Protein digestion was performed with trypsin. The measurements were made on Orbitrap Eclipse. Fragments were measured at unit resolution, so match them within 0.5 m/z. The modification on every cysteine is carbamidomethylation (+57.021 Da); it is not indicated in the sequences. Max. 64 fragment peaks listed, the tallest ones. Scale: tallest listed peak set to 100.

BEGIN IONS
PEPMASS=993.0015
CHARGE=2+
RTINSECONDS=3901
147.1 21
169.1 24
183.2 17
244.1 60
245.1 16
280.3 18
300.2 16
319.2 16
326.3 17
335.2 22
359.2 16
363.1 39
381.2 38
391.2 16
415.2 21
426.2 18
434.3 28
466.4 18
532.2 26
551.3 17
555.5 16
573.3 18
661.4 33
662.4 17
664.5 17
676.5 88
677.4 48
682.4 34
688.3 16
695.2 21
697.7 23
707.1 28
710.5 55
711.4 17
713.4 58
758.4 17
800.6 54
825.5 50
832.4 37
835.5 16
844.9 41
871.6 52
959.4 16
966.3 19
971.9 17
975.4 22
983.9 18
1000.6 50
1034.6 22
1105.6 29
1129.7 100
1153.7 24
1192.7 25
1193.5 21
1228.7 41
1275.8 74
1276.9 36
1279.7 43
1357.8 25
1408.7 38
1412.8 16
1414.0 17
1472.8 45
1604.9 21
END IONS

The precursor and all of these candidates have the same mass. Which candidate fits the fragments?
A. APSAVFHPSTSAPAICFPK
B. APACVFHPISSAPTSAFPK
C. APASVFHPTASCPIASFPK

A = APSAVFHPSTSAPAICFPK. The b and y ion matches total 16 for A, 6 for B and 12 for C.

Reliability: 0.99
Fragment ions: [(147.1, "y1"), (244.1, "y2"), (391.2, "y3"), (551.3, "y4"), (664.5, "y5"), (832.4, "y7"), (1275.8, "y12"), (1412.8, "y13"), (707.1, "y13++"), (169.1, "b2"), (426.2, "b5"), (573.3, "b6"), (710.5, "b7"), (1153.7, "b12"), (661.4, "b14++"), (871.6, "b17++"), (555.5, "b6-H2O"), (682.4, "a7"), (983.9, "prec-H2O++"), (711.4, "b7 isotope"), (1276.9, "y12 isotope"), (1414.0, "y13 isotope")]